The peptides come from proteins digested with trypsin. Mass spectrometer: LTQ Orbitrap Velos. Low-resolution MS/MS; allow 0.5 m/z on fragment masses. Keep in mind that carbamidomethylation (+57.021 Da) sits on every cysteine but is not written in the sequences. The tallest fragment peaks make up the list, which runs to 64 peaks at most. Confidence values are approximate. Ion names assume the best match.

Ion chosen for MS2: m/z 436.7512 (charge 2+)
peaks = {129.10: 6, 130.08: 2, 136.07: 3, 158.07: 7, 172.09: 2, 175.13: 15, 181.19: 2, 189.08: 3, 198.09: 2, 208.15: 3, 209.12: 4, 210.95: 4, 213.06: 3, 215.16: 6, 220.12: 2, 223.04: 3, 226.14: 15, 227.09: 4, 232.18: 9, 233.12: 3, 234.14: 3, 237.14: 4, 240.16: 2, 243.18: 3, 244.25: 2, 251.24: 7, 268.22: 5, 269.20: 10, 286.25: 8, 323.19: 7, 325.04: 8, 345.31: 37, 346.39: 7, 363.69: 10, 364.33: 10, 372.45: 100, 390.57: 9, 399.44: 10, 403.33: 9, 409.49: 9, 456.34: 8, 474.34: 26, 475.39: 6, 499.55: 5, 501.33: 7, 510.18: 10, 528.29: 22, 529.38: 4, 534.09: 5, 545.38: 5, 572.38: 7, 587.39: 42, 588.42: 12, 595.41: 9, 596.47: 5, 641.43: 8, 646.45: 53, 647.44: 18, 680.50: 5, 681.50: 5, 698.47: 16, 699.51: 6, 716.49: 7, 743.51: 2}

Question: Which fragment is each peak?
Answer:
175.13 → y(1) +R
232.18 → y(2) +G
345.31 → y(3) +L
474.34 → y(4) +E
587.39 → y(5) +I
743.51 → y(6) +R
372.45 → y(6) 2+
286.25 → b(2) +ER
399.44 → b(3) +I
528.29 → b(4) +E
641.43 → b(5) +L
698.47 → b(6) +G
215.16 → y(2)-NH3
456.34 → y(4)-H2O
268.22 → b(2)-H2O
269.20 → b(2)-NH3
680.50 → b(6)-H2O
475.39 → y(4) isotope
529.38 → b(4) isotope
588.42 → y(5) isotope
699.51 → b(6) isotope

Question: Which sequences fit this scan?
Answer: ERIELGR
Match confidence: 99%
Close rivals: none

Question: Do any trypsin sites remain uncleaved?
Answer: 1 altogether: after R2.

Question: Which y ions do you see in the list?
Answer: y1, y2, y3, y4, y5 and y6.